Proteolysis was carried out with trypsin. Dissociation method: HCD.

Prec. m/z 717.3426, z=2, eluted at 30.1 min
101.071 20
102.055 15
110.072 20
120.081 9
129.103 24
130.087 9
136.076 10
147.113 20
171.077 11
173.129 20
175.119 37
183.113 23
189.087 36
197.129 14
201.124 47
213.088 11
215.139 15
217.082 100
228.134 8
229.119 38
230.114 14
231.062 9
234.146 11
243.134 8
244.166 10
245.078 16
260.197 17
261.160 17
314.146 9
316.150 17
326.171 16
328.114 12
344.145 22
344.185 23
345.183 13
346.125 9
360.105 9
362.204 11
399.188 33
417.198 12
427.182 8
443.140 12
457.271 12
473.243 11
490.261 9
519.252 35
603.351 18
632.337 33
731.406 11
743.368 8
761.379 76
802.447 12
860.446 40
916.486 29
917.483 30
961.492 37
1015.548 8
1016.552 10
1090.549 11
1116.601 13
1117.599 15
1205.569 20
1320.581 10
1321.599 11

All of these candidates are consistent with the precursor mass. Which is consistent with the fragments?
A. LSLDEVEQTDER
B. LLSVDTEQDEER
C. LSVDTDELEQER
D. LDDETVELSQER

Candidate D: LDDETVELSQER.

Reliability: firm, 99%
Peak identities: y1 at 175.119; y4 at 519.252; y5 at 632.337; y6 at 761.379; y7 at 860.446; y8 at 961.492; y10 at 1205.569; y11 at 1320.581; b2 at 229.119; b3 at 344.145; y6-H2O at 743.368; a2 at 201.124; a3 at 316.150; int(DET-H2O) at 328.114; int(DET) at 346.125; int(DDE) at 360.105; imm Q at 101.071; imm E at 102.055
Likely co-fragmented peptide: SEVTVNAQLQQSK (2+), giving y1 at 147.113; b2 at 217.082; y2 at 234.146; y3 at 362.204; b4 at 417.198; y4 at 490.261; y6 at 731.406; y7 at 802.447; y8 at 916.486; y9 at 1015.548; y10 at 1116.601